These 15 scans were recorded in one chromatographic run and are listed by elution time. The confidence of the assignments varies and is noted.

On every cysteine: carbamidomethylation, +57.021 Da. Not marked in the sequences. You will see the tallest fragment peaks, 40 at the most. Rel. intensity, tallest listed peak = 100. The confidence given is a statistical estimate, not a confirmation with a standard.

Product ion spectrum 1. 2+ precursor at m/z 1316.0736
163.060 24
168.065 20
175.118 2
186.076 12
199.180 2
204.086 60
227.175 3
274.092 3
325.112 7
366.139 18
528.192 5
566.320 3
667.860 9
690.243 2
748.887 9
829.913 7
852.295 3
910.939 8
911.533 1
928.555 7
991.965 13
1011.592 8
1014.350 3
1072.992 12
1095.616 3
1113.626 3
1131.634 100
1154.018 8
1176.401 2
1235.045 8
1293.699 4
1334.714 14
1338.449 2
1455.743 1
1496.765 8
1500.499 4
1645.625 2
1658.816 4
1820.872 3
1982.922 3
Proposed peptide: IILN[Glycan:HexNAc2Hex8]QTAR
Match confidence: fairly confident
Formula: C104H179N15O62
Bonds covered: 2 of 7
Order taken from the database: L3-A7
Assignments:
m/z 168.07: HexNAc-2H2O
m/z 175.12: y1
m/z 186.08: HexNAc-H2O
m/z 199.18: a2
m/z 204.09: HexNAc
m/z 227.18: b2
m/z 366.14: HexHexNAc
m/z 528.19: Hex2HexNAc
m/z 566.32: Y1^2
m/z 667.86: Y2^2
m/z 748.89: Y3^2
m/z 829.91: Y4^2
m/z 910.94: Y5^2
m/z 928.56: Y0
m/z 1131.63: Y1
m/z 1334.71: Y2
m/z 1496.77: Y3
m/z 1658.82: Y4
m/z 1820.87: Y5

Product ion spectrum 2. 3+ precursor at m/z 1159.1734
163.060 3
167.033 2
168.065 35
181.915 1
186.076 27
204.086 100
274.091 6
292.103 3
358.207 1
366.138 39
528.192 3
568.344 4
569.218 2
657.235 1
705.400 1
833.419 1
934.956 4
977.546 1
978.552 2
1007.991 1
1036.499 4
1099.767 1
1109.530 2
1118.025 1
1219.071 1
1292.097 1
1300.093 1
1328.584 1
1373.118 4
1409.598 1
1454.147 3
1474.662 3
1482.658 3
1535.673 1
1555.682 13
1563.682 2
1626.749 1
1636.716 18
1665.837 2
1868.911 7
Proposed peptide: VTGLNCTTNHPINPK plus an N-glycan near 1810 Da; its composition is open
Match confidence: fairly confident
Assignments:
m/z 168.07: HexNAc-2H2O
m/z 186.08: HexNAc-H2O
m/z 204.09: HexNAc
m/z 358.21: y3
m/z 366.14: HexHexNAc
m/z 528.19: Hex2HexNAc
m/z 568.34: y5
m/z 705.40: y6
m/z 833.42: Y0^2
m/z 934.96: Y1^2
m/z 1007.99: Y1+Fuc^2
m/z 1036.50: Y2^2
m/z 1109.53: Y2+Fuc^2
m/z 1665.84: Y0
m/z 1868.91: Y1

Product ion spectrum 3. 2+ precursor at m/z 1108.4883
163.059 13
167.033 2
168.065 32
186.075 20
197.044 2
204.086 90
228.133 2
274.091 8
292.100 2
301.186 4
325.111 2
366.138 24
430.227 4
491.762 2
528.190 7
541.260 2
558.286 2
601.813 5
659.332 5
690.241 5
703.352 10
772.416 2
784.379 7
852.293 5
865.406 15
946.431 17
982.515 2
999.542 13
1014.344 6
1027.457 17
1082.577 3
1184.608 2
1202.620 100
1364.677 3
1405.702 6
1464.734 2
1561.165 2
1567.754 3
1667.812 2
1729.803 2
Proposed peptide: LNITQEGPK, glycosylated (about 1216 Da of glycan, composition uncertain)
Match confidence: fairly confident
Assignments:
m/z 168.07: HexNAc-2H2O
m/z 186.08: HexNAc-H2O
m/z 204.09: HexNAc
m/z 228.13: b2
m/z 301.19: y3
m/z 366.14: HexHexNAc
m/z 430.23: y4
m/z 528.19: Hex2HexNAc
m/z 541.26: y5-NH3
m/z 558.29: y5
m/z 601.81: Y1^2
m/z 659.33: y6
m/z 703.35: Y2^2
m/z 772.42: y7
m/z 784.38: Y3^2
m/z 865.41: Y4^2
m/z 946.43: Y5^2
m/z 999.54: Y0
m/z 1202.62: Y1
m/z 1405.70: Y2
m/z 1567.75: Y3
m/z 1729.80: Y4

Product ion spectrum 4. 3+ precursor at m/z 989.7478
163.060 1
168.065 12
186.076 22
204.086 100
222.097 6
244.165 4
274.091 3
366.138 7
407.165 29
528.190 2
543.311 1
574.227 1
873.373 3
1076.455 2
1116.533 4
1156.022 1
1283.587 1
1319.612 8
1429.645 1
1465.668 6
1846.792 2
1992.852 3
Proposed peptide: N[Glycan:HexNAc6Hex3Fuc1]ECGILADPK
Match confidence: fairly confident
Formula: C118H195N19O66S
Bonds covered: 2 of 9
Order taken from the database: N1-I5, L6-D8, P9-K10
Assignments:
m/z 168.07: HexNAc-2H2O
m/z 186.08: HexNAc-H2O
m/z 204.09: HexNAc
m/z 244.17: y2
m/z 366.14: HexHexNAc
m/z 528.19: Hex2HexNAc
m/z 543.31: y5
m/z 574.23: b5
m/z 873.37: b8
m/z 1116.53: Y0
m/z 1319.61: Y1
m/z 1465.67: Y1+Fuc
m/z 1846.79: Y4

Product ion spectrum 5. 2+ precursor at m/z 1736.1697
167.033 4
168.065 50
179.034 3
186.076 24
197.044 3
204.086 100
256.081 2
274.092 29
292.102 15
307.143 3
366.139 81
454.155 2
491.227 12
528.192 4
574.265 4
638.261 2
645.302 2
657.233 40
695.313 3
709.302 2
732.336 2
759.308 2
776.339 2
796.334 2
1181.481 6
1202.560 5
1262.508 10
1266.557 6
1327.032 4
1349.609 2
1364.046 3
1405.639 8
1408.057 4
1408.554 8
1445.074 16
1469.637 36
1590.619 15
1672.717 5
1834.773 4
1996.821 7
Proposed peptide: LGNWSAM[Oxidation]PSCK, glycosylated (about 2205 Da of glycan, composition uncertain)
Match confidence: fairly confident
Assignments:
m/z 168.07: HexNAc-2H2O
m/z 186.08: HexNAc-H2O
m/z 204.09: HexNAc
m/z 274.09: NeuAc-H2O
m/z 292.10: NeuAc
m/z 307.14: y2
m/z 366.14: HexHexNAc
m/z 491.23: y4
m/z 528.19: Hex2HexNAc
m/z 574.27: y5-CH4SO
m/z 638.26: y5
m/z 645.30: y6-CH4SO
m/z 657.23: HexHexNAcNeuAc
m/z 709.30: y6
m/z 732.34: y7-CH4SO
m/z 759.31: b7-NH3
m/z 776.34: b7
m/z 796.33: y7
m/z 1266.56: Y0
m/z 1469.64: Y1
m/z 1672.72: Y2
m/z 1834.77: Y3
m/z 1996.82: Y4

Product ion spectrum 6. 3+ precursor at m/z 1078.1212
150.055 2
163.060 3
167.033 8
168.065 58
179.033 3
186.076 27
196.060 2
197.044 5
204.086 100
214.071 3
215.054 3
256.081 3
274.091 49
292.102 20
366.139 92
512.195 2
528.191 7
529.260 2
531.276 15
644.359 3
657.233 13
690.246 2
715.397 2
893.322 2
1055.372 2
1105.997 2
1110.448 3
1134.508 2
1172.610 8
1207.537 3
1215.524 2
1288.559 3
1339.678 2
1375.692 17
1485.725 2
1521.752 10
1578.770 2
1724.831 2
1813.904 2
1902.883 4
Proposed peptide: N[Glycan:HexNAc4Hex5Fuc1NeuAc1]ETLALPAESK
Match confidence: fairly confident
Formula: C129H214N18O76
Bonds covered: 3 of 10
Order taken from the database: N1-L4, P7-K11
Assignments:
m/z 168.07: HexNAc-2H2O
m/z 186.08: HexNAc-H2O
m/z 204.09: HexNAc
m/z 274.09: NeuAc-H2O
m/z 292.10: NeuAc
m/z 366.14: HexHexNAc
m/z 512.20: HexHexNAcFuc
m/z 528.19: Hex2HexNAc
m/z 529.26: b5
m/z 531.28: y5
m/z 644.36: y6
m/z 657.23: HexHexNAcNeuAc
m/z 715.40: y7
m/z 1172.61: Y0
m/z 1375.69: Y1
m/z 1521.75: Y1+Fuc
m/z 1578.77: Y2
m/z 1724.83: Y2+Fuc
m/z 1902.88: Y4

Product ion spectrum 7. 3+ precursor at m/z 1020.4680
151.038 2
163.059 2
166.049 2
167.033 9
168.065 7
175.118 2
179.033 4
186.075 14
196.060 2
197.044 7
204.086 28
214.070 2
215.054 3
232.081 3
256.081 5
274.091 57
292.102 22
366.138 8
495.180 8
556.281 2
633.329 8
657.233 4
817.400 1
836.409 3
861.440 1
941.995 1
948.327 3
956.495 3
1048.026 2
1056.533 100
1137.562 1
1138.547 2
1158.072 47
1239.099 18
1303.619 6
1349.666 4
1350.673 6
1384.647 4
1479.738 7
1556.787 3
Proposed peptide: no confident match

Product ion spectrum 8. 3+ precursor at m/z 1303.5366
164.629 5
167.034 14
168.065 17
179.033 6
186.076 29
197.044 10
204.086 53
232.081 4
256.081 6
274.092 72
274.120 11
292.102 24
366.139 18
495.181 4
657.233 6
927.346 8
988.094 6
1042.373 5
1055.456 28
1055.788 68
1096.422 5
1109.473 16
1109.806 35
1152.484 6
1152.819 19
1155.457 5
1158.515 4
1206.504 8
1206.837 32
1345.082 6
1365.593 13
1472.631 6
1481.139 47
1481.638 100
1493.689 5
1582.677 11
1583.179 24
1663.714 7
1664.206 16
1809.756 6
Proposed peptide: no reliable match

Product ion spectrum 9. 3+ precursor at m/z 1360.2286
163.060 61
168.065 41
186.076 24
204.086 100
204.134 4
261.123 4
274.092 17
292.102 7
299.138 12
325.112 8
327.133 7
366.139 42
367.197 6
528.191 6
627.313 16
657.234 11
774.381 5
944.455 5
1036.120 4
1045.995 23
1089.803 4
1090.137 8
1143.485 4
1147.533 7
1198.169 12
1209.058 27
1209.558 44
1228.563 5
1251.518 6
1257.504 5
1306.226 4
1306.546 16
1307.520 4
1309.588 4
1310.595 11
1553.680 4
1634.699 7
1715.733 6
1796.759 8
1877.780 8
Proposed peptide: YYPPNGTFSLHYFPYYGK, glycosylated (about 1865 Da of glycan, composition uncertain)
Match confidence: fairly confident
Assignments:
m/z 168.07: HexNAc-2H2O
m/z 186.08: HexNAc-H2O
m/z 204.09: HexNAc
m/z 204.13: y2
m/z 261.12: YP internal
m/z 299.14: a2
m/z 327.13: b2
m/z 366.14: HexHexNAc
m/z 367.20: y3
m/z 528.19: Hex2HexNAc
m/z 627.31: y5
m/z 774.38: y6
m/z 944.46: y16^2
m/z 1036.12: Y5^3
m/z 1209.06: Y1^2
m/z 1209.56: Y1^2 M+1
m/z 1310.60: Y2^2
m/z 1553.68: Y5^2

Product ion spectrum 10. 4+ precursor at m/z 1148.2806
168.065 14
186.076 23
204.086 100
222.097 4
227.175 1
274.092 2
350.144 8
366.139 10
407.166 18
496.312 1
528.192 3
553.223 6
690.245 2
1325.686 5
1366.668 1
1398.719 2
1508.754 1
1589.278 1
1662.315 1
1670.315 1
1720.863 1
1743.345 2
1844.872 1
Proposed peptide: unknown

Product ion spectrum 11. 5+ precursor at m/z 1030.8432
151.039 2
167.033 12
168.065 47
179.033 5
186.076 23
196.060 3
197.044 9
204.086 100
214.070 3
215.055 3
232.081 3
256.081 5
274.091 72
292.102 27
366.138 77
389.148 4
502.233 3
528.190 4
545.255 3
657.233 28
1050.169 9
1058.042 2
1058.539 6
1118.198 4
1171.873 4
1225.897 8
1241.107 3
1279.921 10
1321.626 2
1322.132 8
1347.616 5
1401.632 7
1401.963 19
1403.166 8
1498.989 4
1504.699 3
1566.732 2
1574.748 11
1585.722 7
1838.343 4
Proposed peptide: no confident match

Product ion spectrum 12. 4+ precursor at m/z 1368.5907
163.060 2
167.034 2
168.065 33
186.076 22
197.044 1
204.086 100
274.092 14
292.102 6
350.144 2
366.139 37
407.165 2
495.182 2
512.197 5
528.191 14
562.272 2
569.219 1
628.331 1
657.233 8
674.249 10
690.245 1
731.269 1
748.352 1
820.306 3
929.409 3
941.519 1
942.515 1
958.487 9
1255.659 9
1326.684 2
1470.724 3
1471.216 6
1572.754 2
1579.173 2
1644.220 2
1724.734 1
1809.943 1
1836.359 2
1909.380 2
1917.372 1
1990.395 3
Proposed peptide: no peptide assigned

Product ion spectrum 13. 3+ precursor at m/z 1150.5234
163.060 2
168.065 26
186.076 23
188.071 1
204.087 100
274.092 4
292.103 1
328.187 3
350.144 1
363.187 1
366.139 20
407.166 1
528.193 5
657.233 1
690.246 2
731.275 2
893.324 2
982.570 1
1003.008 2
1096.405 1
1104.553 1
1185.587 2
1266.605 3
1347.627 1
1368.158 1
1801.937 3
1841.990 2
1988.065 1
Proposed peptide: no confident match

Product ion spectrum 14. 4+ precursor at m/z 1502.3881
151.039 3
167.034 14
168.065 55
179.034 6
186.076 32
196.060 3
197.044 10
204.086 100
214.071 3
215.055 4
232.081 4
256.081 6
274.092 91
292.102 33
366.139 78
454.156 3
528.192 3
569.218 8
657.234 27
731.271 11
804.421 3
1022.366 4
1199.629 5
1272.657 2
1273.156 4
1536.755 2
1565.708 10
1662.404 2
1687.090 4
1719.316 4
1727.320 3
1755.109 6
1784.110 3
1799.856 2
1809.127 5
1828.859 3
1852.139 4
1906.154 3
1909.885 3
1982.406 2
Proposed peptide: not identified

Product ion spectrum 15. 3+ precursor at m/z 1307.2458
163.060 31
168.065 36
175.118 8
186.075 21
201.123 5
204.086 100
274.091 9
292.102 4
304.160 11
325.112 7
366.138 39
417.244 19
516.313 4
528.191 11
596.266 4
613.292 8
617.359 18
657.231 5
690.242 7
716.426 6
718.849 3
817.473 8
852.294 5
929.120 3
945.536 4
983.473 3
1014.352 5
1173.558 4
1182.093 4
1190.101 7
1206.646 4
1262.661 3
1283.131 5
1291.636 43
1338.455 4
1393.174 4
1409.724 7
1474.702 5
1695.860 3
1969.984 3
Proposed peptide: DLNGNVFQDAVFNQTVTVIER with an N-glycan of about 1541 Da, composition not settled
Match confidence: fairly confident
Assignments:
m/z 168.07: HexNAc-2H2O
m/z 175.12: y1
m/z 186.08: HexNAc-H2O
m/z 201.12: a2
m/z 204.09: HexNAc
m/z 304.16: y2
m/z 366.14: HexHexNAc
m/z 417.24: y3
m/z 516.31: y4
m/z 528.19: Hex2HexNAc
m/z 596.27: b6-NH3
m/z 613.29: b6
m/z 617.36: y5
m/z 716.43: y6
m/z 817.47: y7
m/z 929.12: Y2^3
m/z 945.54: y8
m/z 1173.56: b11
m/z 1190.10: Y0^2
m/z 1206.65: y10
m/z 1291.64: Y1^2
m/z 1393.17: Y2^2

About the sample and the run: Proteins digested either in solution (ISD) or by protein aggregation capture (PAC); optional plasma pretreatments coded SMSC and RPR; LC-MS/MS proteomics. The protein sample was treated with trypsin for digestion. Fragment ions were generated by HCD.